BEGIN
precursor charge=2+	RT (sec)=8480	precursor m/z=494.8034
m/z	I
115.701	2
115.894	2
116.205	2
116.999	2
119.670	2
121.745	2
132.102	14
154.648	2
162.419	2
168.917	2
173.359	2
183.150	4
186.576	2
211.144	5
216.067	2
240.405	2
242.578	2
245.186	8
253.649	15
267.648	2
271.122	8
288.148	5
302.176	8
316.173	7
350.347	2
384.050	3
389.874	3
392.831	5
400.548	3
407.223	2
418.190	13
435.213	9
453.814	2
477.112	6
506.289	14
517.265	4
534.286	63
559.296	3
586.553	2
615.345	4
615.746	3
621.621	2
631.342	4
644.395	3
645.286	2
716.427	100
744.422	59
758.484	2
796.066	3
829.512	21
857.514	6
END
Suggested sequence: MRFVPLIL
Estimated confidence: very high, 99%
Formula: C48H81N11O9S; Calculated monoisotopic mass: 987.5939 Da; Error: -1.7 ppm; Observed mass: 987.592 Da; Order not shown by the fragments: M1-R2
Peak annotations:
| m/z | ion |
|---|---|
| 132.10 | y1 |
| 183.15 | PL-CO internal |
| 211.14 | PL internal |
| 245.19 | y2 |
| 267.65 | b4²⁺ |
| 271.12 | b2-NH3 |
| 288.15 | b2 |
| 316.17 | b5²⁺ |
| 407.22 | a3 |
| 418.19 | b3-NH3 |
| 435.21 | b3 |
| 506.29 | a4 |
| 517.27 | b4-NH3 |
| 534.29 | b4 |
| 631.34 | b5 |
| 716.43 | a6 |
| 744.42 | b6 |
| 829.51 | a7 |
| 857.51 | b7 |

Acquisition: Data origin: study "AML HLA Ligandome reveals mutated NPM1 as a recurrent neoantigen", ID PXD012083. Source organism: Homo sapiens. The study profiles HLA class I and class II (HLA-DR) ligandomes of primary acute myeloid leukemia tumor samples and two AML cell lines to look for endogenous neoantigens from recurrent shared mutations such as NPM1. Thirteen patient PBMC samples were each measured three times with complementary acquisition methods on an Orbitrap Elite, and the cell lines were measured on a Fusion Lumos. Conditions of this sample: material: peripheral blood mononuclear cells; clinical group: acute myeloid leukemia; extract: HLA-bound peptides (immunoprecipitation). The peptides under study were measured in the absence of a protease digestion step. Precursor fragmentation: HCD.